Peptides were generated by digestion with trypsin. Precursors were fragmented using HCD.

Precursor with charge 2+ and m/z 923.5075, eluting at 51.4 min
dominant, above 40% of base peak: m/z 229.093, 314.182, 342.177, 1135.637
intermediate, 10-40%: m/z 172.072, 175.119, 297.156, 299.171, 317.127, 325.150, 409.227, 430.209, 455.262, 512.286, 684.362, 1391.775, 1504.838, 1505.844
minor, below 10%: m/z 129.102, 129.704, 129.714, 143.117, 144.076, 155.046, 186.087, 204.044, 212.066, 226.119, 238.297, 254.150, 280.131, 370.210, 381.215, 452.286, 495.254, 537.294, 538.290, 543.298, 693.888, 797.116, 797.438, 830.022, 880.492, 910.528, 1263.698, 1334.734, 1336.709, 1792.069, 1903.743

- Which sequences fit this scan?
  [+43.0058]-QGILGAQPQLIFQPHR, 0.99

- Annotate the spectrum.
  144.076 [a1], 172.072 [b1], 175.119 [y1], 212.066 [b2-NH3], 226.119 [internal-QP], 229.093 [b2], 297.156 [internal-AQP], 314.182 [a3], 325.150 [b3-NH3], 342.177 [b3], 370.210 [internal-LGAQ], 409.227 [y3], 452.286 [internal-PQLI], 455.262 [b4], 495.254 [b5-NH3], 512.286 [b5], 537.294 [y4], 684.362 [y5], 797.438 [y6], 910.528 [y7], 1135.637 [y9], 1263.698 [y10], 1334.734 [y11], 1504.838 [y13], 1505.844 [y13 13C]

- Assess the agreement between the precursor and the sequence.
  The expected m/z is 923.5078, making the error -0.3 ppm.